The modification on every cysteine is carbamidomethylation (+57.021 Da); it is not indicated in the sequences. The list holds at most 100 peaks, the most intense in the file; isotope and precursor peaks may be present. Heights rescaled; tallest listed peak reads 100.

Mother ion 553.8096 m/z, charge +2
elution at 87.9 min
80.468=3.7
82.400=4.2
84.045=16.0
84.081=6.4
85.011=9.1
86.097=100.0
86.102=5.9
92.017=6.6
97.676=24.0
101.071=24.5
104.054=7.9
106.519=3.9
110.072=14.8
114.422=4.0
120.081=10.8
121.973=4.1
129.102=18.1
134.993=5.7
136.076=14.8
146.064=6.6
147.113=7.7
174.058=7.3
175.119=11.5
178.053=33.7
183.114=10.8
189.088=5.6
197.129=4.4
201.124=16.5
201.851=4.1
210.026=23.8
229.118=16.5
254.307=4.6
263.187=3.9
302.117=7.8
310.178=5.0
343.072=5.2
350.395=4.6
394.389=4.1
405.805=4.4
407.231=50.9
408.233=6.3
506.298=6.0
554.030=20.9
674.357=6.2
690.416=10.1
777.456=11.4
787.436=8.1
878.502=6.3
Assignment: LDTSAIVPYK
Conf.: 0.50
Runners-up: IDTSAIVPYK, 0.50
Peak identities (top candidate):
K-NH3 immonium 84.081
L/I immonium 86.097
y1-H2O 129.102
Y immonium 136.076
y1 147.113
int TS 189.088
int VP 197.129
a2 201.124
b2 229.118
y2 310.178
y3 407.231
y3 isotope 408.233
y4 506.298
y6 690.416
y7 777.456
y8 878.502

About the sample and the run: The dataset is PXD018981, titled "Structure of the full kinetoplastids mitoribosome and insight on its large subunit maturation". Species in the dataset: Leishmania tarentolae and Trypanosoma cruzi cruzi. Protein digestion was performed with trypsin. Instrument and fragmentation method: Q Exactive, HCD.